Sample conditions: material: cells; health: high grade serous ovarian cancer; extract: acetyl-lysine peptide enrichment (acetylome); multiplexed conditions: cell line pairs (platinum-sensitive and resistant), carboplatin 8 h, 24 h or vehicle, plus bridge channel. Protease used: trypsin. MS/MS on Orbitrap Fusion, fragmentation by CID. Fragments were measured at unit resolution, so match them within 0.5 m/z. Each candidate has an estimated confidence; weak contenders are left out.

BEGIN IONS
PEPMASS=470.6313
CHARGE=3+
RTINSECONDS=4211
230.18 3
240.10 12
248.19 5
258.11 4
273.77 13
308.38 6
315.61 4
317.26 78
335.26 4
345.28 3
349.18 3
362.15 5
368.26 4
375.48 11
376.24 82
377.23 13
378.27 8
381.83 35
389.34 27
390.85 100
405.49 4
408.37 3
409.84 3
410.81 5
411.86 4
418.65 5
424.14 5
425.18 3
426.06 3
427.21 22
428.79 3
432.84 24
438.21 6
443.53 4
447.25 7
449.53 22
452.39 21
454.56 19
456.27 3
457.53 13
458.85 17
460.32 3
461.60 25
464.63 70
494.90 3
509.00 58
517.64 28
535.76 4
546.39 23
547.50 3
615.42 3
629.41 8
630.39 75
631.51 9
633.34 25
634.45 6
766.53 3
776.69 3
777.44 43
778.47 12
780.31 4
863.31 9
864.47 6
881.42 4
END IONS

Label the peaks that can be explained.
376.24 y1 +K[+229.1629], 546.39 y2 +K[+42.0106], 273.77 y2++, 633.34 y3 +S, 317.26 y3++, 390.85 y4++ +F, 447.25 y5++ +L, 630.39 b4, 777.44 b5 +F, 389.34 b5++, 432.84 b6++ +S, 517.64 b7++ +K[+42.0106], 615.42 y3-H2O, 381.83 y4-H2O++, 509.00 b7-H2O++, 464.63 parent-H2O+++, 377.23 y1 isotope, 547.50 y2 isotope, 631.51 b4 isotope, 634.45 y3 isotope, 778.47 b5 isotope

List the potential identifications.
[+229.1629]-TSVLFSK[+42.0106]K[+229.1629]
Match confidence: 0.99
Close rivals: none